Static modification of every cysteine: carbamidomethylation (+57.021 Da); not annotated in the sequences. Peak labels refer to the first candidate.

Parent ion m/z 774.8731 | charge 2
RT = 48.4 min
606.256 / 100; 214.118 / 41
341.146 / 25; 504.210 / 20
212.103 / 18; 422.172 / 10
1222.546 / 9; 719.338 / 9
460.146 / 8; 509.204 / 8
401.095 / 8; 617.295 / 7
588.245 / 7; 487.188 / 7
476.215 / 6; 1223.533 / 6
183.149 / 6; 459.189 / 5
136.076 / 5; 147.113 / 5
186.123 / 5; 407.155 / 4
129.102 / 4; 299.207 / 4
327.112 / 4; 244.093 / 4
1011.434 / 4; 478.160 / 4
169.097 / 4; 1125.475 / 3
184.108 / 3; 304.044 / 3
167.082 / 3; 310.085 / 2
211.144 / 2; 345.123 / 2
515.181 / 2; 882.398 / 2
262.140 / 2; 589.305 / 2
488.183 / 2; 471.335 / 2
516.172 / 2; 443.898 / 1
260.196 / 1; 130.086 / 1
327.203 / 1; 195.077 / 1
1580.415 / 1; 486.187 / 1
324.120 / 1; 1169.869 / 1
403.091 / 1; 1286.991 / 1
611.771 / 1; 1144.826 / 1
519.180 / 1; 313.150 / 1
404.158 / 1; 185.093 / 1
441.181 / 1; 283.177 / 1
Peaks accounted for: [(147.11, "y1"), (262.14, "y2"), (422.17, "y3"), (509.20, "y4"), (606.26, "y5"), (719.34, "y6"), (882.40, "y7"), (1011.43, "y8"), (1125.48, "y9"), (1222.55, "y10"), (611.77, "y10++"), (214.12, "b3"), (327.20, "b4"), (129.10, "y1-H2O"), (130.09, "y1-NH3"), (404.16, "y3-H2O"), (588.25, "y5-H2O"), (186.12, "a3"), (299.21, "a4"), (167.08, "internal-PS-H2O"), (183.15, "internal-IP-CO"), (184.11, "internal-PN-CO"), (185.09, "internal-PS"), (211.14, "internal-IP"), (212.10, "internal-PN"), (244.09, "internal-NE"), (327.11, "internal-PSC-H2O"), (341.15, "internal-PNE"), (345.12, "internal-PSC"), (407.16, "internal-NEY"), (460.15, "internal-PSCD"), (504.21, "internal-PNEY"), (617.30, "internal-PNEYI"), (136.08, "imm. Y")]
Leading candidate: GGVIPNEYIPSCDK [firm]
Modified residues: only the fixed ones
Mass error: +1.7 ppm
Share of listed intensity explained: 83%
Measured neutral mass: 1547.732 Da
Order not fixed by the main ion series: G1-V3

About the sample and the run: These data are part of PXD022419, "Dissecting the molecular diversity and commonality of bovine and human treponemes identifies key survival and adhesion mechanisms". Sample conditions: material: cell pellet. For digestion, trypsin was used. For these measurements the instrument was Q Exactive.